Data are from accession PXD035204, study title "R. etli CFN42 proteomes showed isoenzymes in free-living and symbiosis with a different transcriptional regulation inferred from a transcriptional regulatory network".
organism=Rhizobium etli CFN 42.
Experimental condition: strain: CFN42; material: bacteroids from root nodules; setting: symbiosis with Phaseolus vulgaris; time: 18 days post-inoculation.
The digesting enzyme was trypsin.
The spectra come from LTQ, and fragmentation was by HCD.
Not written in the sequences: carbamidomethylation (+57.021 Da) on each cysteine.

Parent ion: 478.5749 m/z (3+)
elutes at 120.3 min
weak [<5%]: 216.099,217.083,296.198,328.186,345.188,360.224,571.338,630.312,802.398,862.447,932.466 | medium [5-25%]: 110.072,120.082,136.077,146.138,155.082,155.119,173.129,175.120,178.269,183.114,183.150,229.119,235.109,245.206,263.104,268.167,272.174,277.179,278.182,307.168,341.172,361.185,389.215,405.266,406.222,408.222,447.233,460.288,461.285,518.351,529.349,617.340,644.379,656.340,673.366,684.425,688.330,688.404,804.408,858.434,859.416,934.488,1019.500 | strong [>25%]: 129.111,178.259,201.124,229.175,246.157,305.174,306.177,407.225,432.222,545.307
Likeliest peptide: DIVSSGAMQIADAR - very high
Modifications: none | Formula: C58H100N18O22S | Intensity explained: 27% | Bond coverage: 11 of 13 | Precursor neutral mass: 1432.703 Da | Residues whose order the peaks leave open: D1-I2, G6-A7
Interpreted peaks:
  175.120 y(1)
  201.124 a(2)
  216.099 internal SGA
  229.119 b(2)
  246.157 y(2)
  328.186 b(3)
  361.185 y(3)
  432.222 y(4)
  545.307 y(5)
  630.312 b(7)
  656.340 y(6)-NH3
  673.366 y(6)
  804.408 y(7)
  932.466 y(9)
  1019.500 y(10)